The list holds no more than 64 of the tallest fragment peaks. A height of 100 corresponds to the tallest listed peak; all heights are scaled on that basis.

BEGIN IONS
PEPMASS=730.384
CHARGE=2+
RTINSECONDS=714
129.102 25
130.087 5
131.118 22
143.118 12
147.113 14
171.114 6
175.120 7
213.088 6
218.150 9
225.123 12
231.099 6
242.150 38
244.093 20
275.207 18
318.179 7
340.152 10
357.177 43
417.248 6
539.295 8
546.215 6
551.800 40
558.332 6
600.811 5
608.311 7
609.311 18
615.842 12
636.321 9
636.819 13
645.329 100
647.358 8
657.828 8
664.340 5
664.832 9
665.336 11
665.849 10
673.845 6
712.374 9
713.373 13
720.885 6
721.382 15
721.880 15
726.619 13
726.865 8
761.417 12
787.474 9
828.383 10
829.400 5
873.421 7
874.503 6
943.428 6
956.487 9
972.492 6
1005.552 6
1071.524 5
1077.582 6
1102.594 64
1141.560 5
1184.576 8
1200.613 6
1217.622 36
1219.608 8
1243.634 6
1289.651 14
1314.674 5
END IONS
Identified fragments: 147.113 is y1 | 275.207 is y2 | 761.417 is y6 | 874.503 is y7 | 1102.594 is y9 | 551.800 is y9++ | 1217.622 is y10 | 609.311 is y10++ | 242.150 is b2 | 357.177 is b3 | 129.102 is y1-H2O | 130.087 is y1-NH3 | 664.340 is y11-H2O++ | 664.832 is y11-NH3++ | 225.123 is b2-NH3 | 340.152 is b3-NH3 | 720.885 is precursor-H2O++ | 213.088 is int(DP) | 244.093 is int(QD) | 665.336 is y11-NH3++ M+1 | 721.382 is precursor-H2O++ M+1 | 721.880 is precursor-H2O++ M+2
Candidates: {"LQDPMLNEKDKK at M+1": "90%"}
Share of listed intensity explained: 50%
Precursor neutral mass: 1458.753 Da (M+1 peak)

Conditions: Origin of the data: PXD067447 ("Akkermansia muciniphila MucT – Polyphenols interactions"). Taxon: Akkermansia muciniphila ATCC BAA-835. The sample: strain: MucT (ATCC BAA-835); material: cells; medium: basal medium; treatment: vehicle control; time: 21 h. The protein sample was treated with trypsin for digestion. Which instrument and fragmentation? Orbitrap Exploris 480 and HCD.